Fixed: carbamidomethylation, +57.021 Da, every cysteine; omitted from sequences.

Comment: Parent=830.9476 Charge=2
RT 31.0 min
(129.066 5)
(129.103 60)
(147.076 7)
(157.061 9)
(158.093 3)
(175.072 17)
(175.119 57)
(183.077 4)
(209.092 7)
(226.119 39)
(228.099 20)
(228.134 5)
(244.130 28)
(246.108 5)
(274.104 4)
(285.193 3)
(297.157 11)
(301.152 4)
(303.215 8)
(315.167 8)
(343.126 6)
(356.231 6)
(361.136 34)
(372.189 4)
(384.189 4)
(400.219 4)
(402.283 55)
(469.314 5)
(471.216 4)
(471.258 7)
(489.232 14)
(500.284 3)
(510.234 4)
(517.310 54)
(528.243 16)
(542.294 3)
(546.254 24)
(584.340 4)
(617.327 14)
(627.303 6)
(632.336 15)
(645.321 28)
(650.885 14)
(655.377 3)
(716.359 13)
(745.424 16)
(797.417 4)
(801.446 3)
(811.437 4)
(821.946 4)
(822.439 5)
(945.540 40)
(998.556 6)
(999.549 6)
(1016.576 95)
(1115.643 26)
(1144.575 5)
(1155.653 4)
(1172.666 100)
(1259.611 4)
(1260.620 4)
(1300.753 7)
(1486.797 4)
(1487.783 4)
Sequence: SSADKGVALSLDDVKR (99%)
Precursor mass error: +0.9 ppm; Explained intensity: 81%; From protein: Acid-sensing ion channel 1 (ASIC1, P78348); Residues: 478-493; Taxon: Homo sapiens; Residues the ladder does not order: L9-S10
Peak annotations:
147.076: a(2)
157.061: b(2)-H2O
158.093: y(1)-NH3
175.072: b(2)
175.119: y(1)
228.099: b(3)-H2O
228.134: int GVA
244.130: int DK
246.108: b(3)
274.104: int SAD
285.193: int KGV
301.152: int DKG
303.215: y(2)
315.167: int ADK
343.126: b(4)-H2O
356.231: int KGVA
361.136: b(4)
372.189: int ADKG
400.219: int DKGV
402.283: y(3)
471.216: b(5)-H2O
489.232: b(5)
500.284: y(4)-NH3
517.310: y(4)
528.243: b(6)-H2O
546.254: b(6)
617.327: a(7)
632.336: y(5)
645.321: b(7)
650.885: y(12)++
716.359: b(8)
745.424: y(6)
811.437: b(9)-H2O
821.946: precursor-H2O++
822.439: precursor-NH3++
945.540: y(8)
998.556: y(9)-H2O
999.549: y(9)-NH3
1016.576: y(9)
1115.643: y(10)
1172.666: y(11)
1259.611: b(13)
1260.620: b(13) isotope
1300.753: y(12)

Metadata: Origin (species): Homo sapiens. Proteolysis: trypsin. Fragment ions were generated by HCD.